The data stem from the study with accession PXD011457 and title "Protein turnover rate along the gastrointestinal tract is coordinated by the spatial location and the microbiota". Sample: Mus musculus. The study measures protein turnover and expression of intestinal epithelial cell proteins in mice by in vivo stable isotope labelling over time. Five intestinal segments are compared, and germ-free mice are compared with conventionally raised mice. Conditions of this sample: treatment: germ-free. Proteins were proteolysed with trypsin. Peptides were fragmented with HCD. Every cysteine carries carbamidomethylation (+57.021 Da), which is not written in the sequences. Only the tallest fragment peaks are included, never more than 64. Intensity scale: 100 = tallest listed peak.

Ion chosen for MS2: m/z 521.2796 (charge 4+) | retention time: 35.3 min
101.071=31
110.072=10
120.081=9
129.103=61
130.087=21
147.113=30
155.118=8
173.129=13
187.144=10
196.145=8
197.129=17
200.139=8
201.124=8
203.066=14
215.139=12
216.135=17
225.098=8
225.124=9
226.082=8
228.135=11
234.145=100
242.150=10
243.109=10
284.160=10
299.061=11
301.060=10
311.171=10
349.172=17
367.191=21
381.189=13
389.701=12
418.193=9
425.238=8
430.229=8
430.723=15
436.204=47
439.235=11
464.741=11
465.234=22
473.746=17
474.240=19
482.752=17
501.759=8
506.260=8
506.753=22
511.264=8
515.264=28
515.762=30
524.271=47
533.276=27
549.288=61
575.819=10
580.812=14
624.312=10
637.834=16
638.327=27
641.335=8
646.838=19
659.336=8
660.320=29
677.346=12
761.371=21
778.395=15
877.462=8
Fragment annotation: y1 +K at 147.11; y2 +S at 234.15; y3 +D at 349.17; y4 +S at 436.20; y5 +L at 549.29; y6 +Q at 677.35; b2 +QN at 243.11; b5 +LER at 641.34; b6 +H at 778.40; b6^2 at 389.70; b7 +V at 877.46; b7^2 at 439.24; b8^2 +S at 482.75; b9^2 +T at 533.28; b11^2 +LN at 646.84; y1-H2O at 129.10; y1-NH3 at 130.09; y2-H2O at 216.14; y4-H2O at 418.19; y6-H2O at 659.34; y6-NH3 at 660.32; b2-H2O at 225.10; b2-NH3 at 226.08; b5-NH3 at 624.31; b6-NH3 at 761.37; b6-NH3^2 at 381.19; b7-H2O^2 at 430.23; b7-NH3^2 at 430.72; b8-H2O^2 at 473.75; b8-NH3^2 at 474.24; b9-H2O^2 at 524.27; b10-H2O^2 at 580.81; b11-H2O^2 at 637.83; b11-NH3^2 at 638.33; a1 at 101.07; int. LS-CO at 173.13; int. TL-CO at 187.14; int. TL-H2O at 197.13; int. NL-CO at 200.14; int. LS at 201.12; int. SD at 203.07; int. TL at 215.14; int. NL at 228.14; int. IQ at 242.15; immonium H at 110.07
Candidate peptides:
1. QNLERHVSTLNIQLSDSK (prob. 99%)
Mods: none | Mass error: +1.3 ppm | Matched intensity: 78% | Cleavages seen: 13 of 17 | From protein: Myosin-11 (Myh11, O08638) | Protein's organism: Mus musculus | Measured neutral mass: 2081.089 Da | Residues the ladder does not order: Q1-N2, L3-R5, L10-N11